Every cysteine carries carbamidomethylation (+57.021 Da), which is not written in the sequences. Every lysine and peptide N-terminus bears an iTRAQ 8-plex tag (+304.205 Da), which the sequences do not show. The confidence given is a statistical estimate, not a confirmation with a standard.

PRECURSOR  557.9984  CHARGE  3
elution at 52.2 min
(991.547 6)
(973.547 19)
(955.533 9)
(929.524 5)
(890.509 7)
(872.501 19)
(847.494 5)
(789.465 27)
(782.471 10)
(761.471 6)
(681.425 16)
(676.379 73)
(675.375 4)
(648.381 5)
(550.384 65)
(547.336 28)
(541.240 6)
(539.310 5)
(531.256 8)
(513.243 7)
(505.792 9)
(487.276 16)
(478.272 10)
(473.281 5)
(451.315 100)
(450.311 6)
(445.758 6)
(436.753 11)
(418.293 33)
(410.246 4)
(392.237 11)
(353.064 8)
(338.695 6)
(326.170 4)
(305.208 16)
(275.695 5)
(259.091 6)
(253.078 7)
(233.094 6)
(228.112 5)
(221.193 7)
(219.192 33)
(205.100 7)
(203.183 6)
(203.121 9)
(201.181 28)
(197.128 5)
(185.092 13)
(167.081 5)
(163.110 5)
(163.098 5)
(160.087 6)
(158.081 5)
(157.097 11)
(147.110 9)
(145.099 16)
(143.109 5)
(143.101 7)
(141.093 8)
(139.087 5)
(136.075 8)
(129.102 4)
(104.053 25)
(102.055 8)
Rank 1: LEELTTMVK, near certain
Modified residues: only the fixed ones
Monoisotopic mass: 1670.9738 Da
Mass error: -0.3 ppm
Intensity explained: 58%
Protein match: Golgi phosphoprotein 3 (C7M84_016325, A0A3R7PB40)
Order taken from the database: none
Marked peaks:
102.055  imm(E)
104.053  imm(M)
205.100  int TM-CO
233.094  int TM
259.091  int EE
275.695  y2^2+
305.208  whole tag
418.293  b1
451.315  y1
547.336  b2
550.384  y2
648.381  a3
676.379  b3
681.425  y3
761.471  a4
782.471  y4
789.465  b4
872.501  b5-H2O
890.509  b5
973.547  b6-H2O
991.547  b6

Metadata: Organism: Penaeus vannamei. Recorded for this sample: material: hepatopancreas; treatment: white spot syndrome virus infection; time: 12 h post infection. Enzymatic digestion was performed using trypsin. What were the spectra measured on? Q Exactive HF.